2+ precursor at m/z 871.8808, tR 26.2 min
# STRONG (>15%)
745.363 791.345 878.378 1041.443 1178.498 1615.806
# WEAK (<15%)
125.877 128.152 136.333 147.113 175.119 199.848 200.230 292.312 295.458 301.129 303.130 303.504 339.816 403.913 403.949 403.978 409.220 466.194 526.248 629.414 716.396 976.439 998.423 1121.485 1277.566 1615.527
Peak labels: {"y1 +R": 175.119, "y7": 791.345, "y8 +S": 878.378, "y9 +Y": 1041.443, "y10 +H": 1178.498, "y11 +V": 1277.566, "b3 +STN": 303.130, "b4 +Y": 466.194, "HY internal": 301.129}
Best match: STNYVHYSPSC(cam)GSQR
Assignment confidence: 0.99
Chemical formula: C72H107N23O26S
Calculated mass: 1741.7478 Da
Bond coverage: 7 of 14
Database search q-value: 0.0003
Protein match: SBF2 domain-containing protein (A0A3Q0KMZ7)
Protein positions: 144-158
Neutral mass: 1741.747 Da
Stretches of unproven order: S1-N3, P9-Q14

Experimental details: The sample under study is from Schistosoma mansoni. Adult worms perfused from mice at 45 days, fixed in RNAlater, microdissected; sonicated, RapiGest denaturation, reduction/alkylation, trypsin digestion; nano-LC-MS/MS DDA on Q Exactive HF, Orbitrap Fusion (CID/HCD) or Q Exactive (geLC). Sample conditions: material: esophageal fragment; time: adult, 45 days after mouse infection. Proteolysis: trypsin.